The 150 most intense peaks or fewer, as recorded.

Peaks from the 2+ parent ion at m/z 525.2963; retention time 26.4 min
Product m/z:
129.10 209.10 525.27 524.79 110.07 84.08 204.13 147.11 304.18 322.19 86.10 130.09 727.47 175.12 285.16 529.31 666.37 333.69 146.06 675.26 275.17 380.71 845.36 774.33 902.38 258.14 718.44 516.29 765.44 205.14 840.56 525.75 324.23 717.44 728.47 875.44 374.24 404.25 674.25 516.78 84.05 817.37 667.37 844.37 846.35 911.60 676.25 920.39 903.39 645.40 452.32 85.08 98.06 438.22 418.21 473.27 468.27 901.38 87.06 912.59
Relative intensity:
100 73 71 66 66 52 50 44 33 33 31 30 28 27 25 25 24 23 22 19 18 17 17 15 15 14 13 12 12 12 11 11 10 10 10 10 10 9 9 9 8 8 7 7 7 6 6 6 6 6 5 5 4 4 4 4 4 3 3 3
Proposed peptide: NGLVHGVTPR (very likely)
Mods: none; Explained intensity: 25%; Bonds covered: 5 of 9; Protein: Protein Jumonji (Jarid2, Q62315); Organism: Mus musculus; Residues the ladder does not order: G2-L3, G6-P9
What each peak is: 86.10 -> imm(L/I), 87.06 -> a1, 110.07 -> imm(H), 175.12 -> y1, 258.14 -> GVT internal, 285.16 -> b3, 333.69 -> y6²⁺, 380.71 -> b8-H2O²⁺, 468.27 -> y9²⁺, 516.29 -> precursor-H2O²⁺, 516.78 -> precursor-NH3²⁺, 529.31 -> y5, 666.37 -> y6, 667.37 -> y6+i, 765.44 -> y7
Looks chimeric with: HAIPIIKEK/2 at m/z 524.83, with 147.11 -> y1, 209.10 -> b2, 322.19 -> b3, 404.25 -> y3, 645.40 -> b6, 727.47 -> y6, 840.56 -> y7

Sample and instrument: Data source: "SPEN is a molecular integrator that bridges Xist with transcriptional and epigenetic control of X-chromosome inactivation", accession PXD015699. Biological source: Mus musculus. Conditions of this sample: material: nuclear extract; extract: GFP-trap immunoprecipitate. Digestion protease: trypsin. Instrument = Q Exactive HF-X; fragmentation = HCD.